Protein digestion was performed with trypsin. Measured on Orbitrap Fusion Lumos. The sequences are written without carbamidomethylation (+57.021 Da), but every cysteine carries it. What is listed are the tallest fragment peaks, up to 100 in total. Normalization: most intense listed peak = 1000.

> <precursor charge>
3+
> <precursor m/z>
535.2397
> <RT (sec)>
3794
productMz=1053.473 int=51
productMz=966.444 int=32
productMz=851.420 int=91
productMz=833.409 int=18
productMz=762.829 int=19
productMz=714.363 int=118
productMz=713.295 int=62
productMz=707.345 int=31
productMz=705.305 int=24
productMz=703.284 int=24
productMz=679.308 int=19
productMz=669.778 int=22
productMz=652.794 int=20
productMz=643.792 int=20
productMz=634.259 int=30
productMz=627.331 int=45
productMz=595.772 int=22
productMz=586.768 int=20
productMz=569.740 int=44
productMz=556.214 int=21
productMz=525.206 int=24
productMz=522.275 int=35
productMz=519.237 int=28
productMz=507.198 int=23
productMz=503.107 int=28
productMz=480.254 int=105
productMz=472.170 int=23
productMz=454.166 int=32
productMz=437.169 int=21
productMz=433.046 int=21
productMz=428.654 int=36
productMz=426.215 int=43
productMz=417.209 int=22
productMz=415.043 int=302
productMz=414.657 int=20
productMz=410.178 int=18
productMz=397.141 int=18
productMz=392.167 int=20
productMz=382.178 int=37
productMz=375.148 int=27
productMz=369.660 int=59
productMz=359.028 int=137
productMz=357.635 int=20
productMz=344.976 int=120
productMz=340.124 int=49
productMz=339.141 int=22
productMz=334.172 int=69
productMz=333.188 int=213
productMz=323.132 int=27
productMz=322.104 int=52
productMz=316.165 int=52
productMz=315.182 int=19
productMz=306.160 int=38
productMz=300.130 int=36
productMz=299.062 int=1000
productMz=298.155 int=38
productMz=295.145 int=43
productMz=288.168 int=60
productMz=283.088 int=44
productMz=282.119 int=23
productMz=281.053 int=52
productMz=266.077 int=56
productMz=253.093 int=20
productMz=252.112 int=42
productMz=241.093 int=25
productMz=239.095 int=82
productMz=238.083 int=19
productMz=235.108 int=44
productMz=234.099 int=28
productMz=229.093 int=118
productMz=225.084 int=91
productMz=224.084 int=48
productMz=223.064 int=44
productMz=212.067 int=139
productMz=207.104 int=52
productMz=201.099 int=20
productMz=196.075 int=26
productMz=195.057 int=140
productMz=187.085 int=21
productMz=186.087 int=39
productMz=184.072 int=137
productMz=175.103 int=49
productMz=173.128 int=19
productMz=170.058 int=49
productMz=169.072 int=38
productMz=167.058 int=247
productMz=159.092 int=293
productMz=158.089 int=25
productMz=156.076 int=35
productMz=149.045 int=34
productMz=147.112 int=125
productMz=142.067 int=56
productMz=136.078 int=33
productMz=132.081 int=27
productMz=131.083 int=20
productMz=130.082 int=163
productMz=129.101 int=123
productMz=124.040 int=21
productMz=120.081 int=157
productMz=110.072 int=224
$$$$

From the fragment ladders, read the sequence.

Precursor record: m/z 535.2397 | charge 3+ | neutral mass 1602.697 Da.

y-ion ladder, read starting at the C-terminus, from H2O plus a proton (19.018):
y1 147.112: +128.094 = K
y2 333.188: +186.076 = W
y3 480.254: +147.066 = F
y4 627.331: +147.077 = F
y5 714.363: +87.032 = S
y6 851.420: +137.057 = H
y7 966.444: +115.024 = tentatively D
y8 1053.473: +87.029 = S
How far from the last y ion to MH+? 550.23 = residues not identified by this step

b ions read from the N-terminal end; the starting point is a proton (1.007):
b2 229.093: +228.086 = a mass that would fit M + P, or N + N
b3 300.130: +71.037 = A

Given the precursor mass, the b ion at 300.130 and the y ion at 1053.473 break bonds that are 251.11 apart: a mass that would fit H + N

Partial sequence: [228.086 Da]A[251.11 Da]S[115.024 Da]HSFFWK.

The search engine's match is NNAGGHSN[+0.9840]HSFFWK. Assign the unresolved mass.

NN accounts for the 228.086 gap (calc. 228.086).
GGH accounts for the 251.11 gap (calc. 251.102).
N[+0.9840] accounts for the 115.024 gap (calc. 115.027).
Total: 1602.696 Da calculated, 1602.697 Da from the precursor.

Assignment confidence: firm
What each peak is:
147.112,y1+
333.188,y2+
480.254,y3+
627.331,y4+
714.363,y5+
851.420,y6+
426.215,y6++
966.444,y7+
1053.473,y8+
595.772,y9++
652.794,y11++
229.093,b2+
300.130,b3+
129.101,y1-H2O+
315.182,y2-H2O+
316.165,y2-NH3+
833.409,y6-H2O+
417.209,y6-H2O++
586.768,y9-H2O++
643.792,y11-H2O++
679.308,y12-H2O++
212.067,b2-NH3+
282.119,b3-H2O+
339.141,b4-H2O+
340.124,b4-NH3+
397.141,b5-NH3+
437.169,b9-NH3++
201.099,a2+
186.087,AGG internal
382.178,SFF internal
519.237,HSFF internal
110.072,H immonium
120.081,F immonium
159.092,W immonium